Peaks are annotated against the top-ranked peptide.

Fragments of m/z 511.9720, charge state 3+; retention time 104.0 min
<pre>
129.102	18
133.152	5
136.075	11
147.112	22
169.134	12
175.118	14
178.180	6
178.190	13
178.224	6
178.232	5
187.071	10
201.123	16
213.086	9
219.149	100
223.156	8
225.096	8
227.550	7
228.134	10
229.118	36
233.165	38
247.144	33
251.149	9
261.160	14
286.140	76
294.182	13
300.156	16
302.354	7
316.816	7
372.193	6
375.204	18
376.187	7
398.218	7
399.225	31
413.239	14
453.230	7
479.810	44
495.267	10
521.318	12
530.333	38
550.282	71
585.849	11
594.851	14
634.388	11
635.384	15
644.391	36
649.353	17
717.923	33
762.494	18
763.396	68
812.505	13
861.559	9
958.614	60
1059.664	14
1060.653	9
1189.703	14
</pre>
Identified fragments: y1 = 147.112, y2 = 294.182, y4 = 521.318, y4++ = 261.160, y5 = 634.388, y6 = 762.494, y7 = 861.559, y8 = 958.614, y8++ = 479.810, y9 = 1059.664, y9++ = 530.333, y10++ = 594.851, y11++ = 644.391, y12++ = 717.923, b2 = 247.144, y1-H2O = 129.102, y10-H2O++ = 585.849, y11-H2O++ = 635.384, a2 = 219.149, internal-VE-CO = 201.123, internal-IN = 228.134, internal-VE = 229.118, internal-NLF = 375.204, internal-FVE = 376.187
Candidate: VFVETPVKINLFK
Assignment confidence: 99%
Other possibilities: none
Mods: none; Molecular formula: C75H120N16O18; Calculated mass: 1532.8967 Da; Mass error: -1.6 ppm; Backbone bonds with an ion: 11 of 12; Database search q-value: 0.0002; Protein's organism: Homo sapiens; Observed mass: 1532.894 Da; Cleavage: one end was not made by the enzyme; Order not fixed by the main ion series: N10-L11

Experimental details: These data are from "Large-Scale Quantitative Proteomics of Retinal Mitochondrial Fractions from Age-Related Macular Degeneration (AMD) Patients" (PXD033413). The sample derives from Homo sapiens. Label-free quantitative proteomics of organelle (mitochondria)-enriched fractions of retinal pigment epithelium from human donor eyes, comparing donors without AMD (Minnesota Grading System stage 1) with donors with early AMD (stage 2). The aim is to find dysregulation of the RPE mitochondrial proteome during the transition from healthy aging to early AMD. The sample: material: retinal pigment epithelium, organelle-enriched fraction; clinical group: no AMD (Minnesota Grading System stage 1). The proteins were cleaved with trypsin. Tandem mass spectra were obtained on Orbitrap Fusion Lumos.